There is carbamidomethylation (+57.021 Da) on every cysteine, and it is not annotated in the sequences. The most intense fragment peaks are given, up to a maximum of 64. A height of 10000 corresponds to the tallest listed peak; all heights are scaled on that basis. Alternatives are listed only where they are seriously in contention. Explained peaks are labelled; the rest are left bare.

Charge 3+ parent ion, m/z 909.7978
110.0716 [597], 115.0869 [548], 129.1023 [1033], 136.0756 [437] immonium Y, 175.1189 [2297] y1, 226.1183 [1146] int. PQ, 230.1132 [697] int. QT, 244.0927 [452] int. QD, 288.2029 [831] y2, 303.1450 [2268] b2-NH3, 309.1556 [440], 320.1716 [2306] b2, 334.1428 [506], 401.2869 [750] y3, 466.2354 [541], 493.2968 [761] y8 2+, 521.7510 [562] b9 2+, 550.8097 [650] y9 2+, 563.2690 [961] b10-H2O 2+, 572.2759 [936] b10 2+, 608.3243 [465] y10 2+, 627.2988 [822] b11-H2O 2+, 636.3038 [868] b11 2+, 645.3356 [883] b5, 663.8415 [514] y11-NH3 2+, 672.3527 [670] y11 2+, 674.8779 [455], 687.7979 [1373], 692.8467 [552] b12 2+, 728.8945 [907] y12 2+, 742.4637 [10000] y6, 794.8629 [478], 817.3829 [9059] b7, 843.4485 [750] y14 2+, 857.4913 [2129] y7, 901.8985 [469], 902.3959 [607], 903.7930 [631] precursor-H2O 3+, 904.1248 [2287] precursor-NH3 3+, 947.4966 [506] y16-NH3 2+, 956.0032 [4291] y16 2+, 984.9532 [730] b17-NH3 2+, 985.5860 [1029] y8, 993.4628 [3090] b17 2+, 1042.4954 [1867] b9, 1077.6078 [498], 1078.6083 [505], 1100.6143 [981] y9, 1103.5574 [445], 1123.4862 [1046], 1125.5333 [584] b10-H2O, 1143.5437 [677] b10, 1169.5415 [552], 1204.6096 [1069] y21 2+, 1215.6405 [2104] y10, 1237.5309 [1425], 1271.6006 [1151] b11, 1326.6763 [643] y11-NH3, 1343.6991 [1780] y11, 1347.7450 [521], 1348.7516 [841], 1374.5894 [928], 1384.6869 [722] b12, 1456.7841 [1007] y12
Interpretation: YRPVEGDPQTQLQDDKDPMLILR, probability 99%
Chemical formula: C118H191N33O39S; Calculated mass: 2726.3698 Da; Share of listed intensity explained: 83%; From protein: Single Ig IL-1-related receptor (SIGIRR, Q6IA17); Position in protein: 313-335; Organism: Homo sapiens; Observed mass: 2726.372 Da; Stretches of unproven order: Y1-R2, P3-E5, G6-D7, P8-Q9, P18-L20

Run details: The sample was sourced from Homo sapiens. Sample conditions: material: kidney tissue; method: LC-MS/MS, Q Exactive HF. The fragmentation method was HCD.